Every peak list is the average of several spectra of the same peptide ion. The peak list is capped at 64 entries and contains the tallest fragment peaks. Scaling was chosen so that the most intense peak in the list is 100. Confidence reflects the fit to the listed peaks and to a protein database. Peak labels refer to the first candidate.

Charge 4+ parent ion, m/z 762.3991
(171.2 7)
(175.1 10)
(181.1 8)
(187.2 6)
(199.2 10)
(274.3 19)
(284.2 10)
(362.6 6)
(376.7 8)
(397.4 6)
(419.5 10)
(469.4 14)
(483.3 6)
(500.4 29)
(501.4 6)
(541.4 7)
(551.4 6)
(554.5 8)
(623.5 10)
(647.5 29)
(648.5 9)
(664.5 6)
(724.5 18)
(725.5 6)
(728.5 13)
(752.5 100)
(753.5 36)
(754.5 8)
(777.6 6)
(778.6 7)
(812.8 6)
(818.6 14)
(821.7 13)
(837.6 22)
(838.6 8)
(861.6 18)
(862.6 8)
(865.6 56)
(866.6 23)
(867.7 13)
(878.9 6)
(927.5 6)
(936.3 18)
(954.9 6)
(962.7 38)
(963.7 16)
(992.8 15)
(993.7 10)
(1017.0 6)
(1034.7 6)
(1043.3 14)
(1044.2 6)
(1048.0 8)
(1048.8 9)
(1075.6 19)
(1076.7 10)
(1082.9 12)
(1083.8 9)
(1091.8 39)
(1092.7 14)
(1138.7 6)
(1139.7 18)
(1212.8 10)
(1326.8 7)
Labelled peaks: 175.1 [y(1)] | 274.3 [y(2)] | 500.4 [y(4)] | 647.5 [y(5)] | 861.6 [y(7)] | 1075.6 [y(9)] | 1212.8 [y(10)] | 1326.8 [y(11)] | 821.7 [y(13)²⁺] | 878.9 [y(14)²⁺] | 936.3 [y(15)²⁺] | 992.8 [y(16)²⁺] | 1091.8 [y(18)²⁺] | 469.4 [b(4)] | 623.5 [b(6)] | 752.5 [b(7)] | 376.7 [b(7)²⁺] | 865.6 [b(8)] | 483.3 [y(4)-NH3] | 724.5 [a(7)] | 837.6 [a(8)] | 728.5 [y(12)²⁺ or y(18)³⁺] | 962.7 [y(8) or b(9)] | 1043.3 [y(17)²⁺ or b(18)²⁺] | 501.4 [y(4)+i] | 648.5 [y(5)+i] | 753.5 [b(7)+i] | 862.6 [y(7)+i] | 866.6 [b(8)+i] | 1076.7 [y(9)+i]
Ranking:
1. LRQAPGELPTLNDWENHLTTIFPEVR: firm, 99%
Mods: none
Theoretical neutral mass: 3045.5672 Da
Matched intensity: 68%
Order not shown by the fragments: L1-A4, P5-G6, P9-T10, W14-E15, L18-T19, T20-I21, P23-E24

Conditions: Organism: Zea mays. Spectra were acquired by HCD fragmentation. Low-resolution MS/MS; allow 0.5 m/z on fragment masses.